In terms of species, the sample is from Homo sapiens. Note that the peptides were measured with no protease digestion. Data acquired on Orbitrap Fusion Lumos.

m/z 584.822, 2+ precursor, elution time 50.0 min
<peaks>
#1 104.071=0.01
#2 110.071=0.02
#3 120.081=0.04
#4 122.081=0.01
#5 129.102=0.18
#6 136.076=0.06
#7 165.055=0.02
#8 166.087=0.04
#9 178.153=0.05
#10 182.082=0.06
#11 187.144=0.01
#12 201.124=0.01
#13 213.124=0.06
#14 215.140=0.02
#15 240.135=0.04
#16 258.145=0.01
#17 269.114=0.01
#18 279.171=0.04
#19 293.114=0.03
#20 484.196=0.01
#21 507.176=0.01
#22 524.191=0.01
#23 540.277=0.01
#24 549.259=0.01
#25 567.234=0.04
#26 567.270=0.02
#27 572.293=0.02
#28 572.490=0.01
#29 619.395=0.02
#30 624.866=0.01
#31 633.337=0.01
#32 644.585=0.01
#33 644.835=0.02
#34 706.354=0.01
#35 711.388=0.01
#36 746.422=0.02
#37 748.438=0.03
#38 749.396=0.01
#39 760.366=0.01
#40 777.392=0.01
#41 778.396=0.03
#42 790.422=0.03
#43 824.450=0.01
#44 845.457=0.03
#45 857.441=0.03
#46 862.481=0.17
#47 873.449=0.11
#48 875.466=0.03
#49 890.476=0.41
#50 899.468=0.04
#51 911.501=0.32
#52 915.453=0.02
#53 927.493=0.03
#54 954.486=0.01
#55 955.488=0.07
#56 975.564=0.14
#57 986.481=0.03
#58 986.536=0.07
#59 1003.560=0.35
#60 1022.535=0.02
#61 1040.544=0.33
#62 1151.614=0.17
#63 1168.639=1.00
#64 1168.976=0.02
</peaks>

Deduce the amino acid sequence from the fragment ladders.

Since the precursor at m/z 584.822 has charge 2+, its neutral mass is 1167.629 Da.

y series, read from the C-terminus, beginning at water plus a proton (19.018):
y1 166.087: +147.069 = F
y2 279.171: +113.084 = L/I
y 619.395: +340.224 = a stretch of undetermined residues
y 748.438: +129.043 = E
y 911.501: +163.063 = Y
y 1040.544: +129.043 = E
Last y ion to MH+: 128.09 = K

Here is the b series, read from the N-terminus and starting from a proton (1.007):
b2 258.145: +257.138 = maybe E + K, or R + T; order not shown
b 706.354: +448.209 = a stretch of undetermined residues
b 777.392: +71.038 = A
b 890.476: +113.084 = L/I
b 1003.560: +113.084 = L/I
From the last b ion up to MH+ less water: 147.07 = F

From b 706.354, y 619.395 and the neutral mass: 156.11 = R

The assignment is KEYERAIIF, and calculation gives its mass as 1167.629 Da. Caveat: nothing in these steps tells L from I.

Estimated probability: 99%
Ion assignments: [(120.081, "imm F"), (136.076, "imm Y"), (166.087, "y1"), (240.135, "b2-H2O"), (258.145, "b2"), (279.171, "y2"), (293.114, "internal EY"), (619.395, "y5"), (706.354, "b5"), (748.438, "y6"), (749.396, "a6"), (760.366, "b6-NH3"), (777.392, "b6"), (862.481, "a7"), (873.449, "b7-NH3"), (890.476, "b7"), (911.501, "y7"), (975.564, "a8"), (986.536, "b8-NH3"), (1003.560, "b8"), (1022.535, "y8-H2O"), (1040.544, "y8"), (1168.639, "precursor")]